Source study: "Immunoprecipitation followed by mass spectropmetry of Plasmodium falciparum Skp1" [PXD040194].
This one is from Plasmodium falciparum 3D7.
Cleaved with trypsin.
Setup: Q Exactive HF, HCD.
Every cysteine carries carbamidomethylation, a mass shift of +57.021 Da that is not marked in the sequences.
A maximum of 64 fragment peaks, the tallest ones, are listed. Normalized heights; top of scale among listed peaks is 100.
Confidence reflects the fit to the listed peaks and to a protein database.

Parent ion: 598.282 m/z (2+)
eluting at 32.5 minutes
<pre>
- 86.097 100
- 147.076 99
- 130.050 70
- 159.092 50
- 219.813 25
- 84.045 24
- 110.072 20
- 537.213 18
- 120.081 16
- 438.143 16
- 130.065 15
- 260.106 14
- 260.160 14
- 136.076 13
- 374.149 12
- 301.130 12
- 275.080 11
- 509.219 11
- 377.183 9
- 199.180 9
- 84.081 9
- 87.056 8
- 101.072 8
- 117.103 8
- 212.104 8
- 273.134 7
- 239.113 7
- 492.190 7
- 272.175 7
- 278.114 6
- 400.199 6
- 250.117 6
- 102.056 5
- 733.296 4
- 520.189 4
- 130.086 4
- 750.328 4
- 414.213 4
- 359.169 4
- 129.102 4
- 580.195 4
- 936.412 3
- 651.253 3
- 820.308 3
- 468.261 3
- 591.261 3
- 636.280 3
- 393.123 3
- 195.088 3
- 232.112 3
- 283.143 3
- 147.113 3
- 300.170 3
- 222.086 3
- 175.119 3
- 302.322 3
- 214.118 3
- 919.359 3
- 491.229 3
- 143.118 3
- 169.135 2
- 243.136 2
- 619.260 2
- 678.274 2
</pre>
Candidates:
* VCNYVNWIQ: 0.99
Chemical formula: C54H78N14O15S | Matched intensity: 75% | Bonds covered: 7 of 8 | Protein: Trypsin (P00761) | Position in protein: 217-225 | Organism: Sus scrofa | Measured neutral mass: 1194.549 Da | Order not fixed by the main ion series: V1-C2
Explained peaks:
- 84.045: imm Q-NH3
- 86.097: imm L/I
- 87.056: imm N
- 101.072: imm Q
- 130.050: y1-NH3
- 136.076: imm Y
- 147.076: y1
- 159.092: imm W
- 214.118: internal-VN
- 232.112: a2
- 243.136: y2-NH3
- 250.117: internal-NY-CO
- 260.106: b2
- 260.160: y2
- 272.175: internal-WI-CO
- 273.134: internal-NW-CO
- 275.080: internal-CN
- 278.114: internal-NY
- 300.170: internal-WI
- 301.130: internal-NW
- 374.149: b3
- 377.183: internal-NYV
- 400.199: internal-VNW
- 414.213: internal-NWI
- 438.143: internal-CNY
- 509.219: a4
- 520.189: b4-NH3
- 537.213: b4
- 619.260: b5-NH3
- 636.280: b5
- 733.296: b6-NH3
- 750.328: b6
- 936.412: b7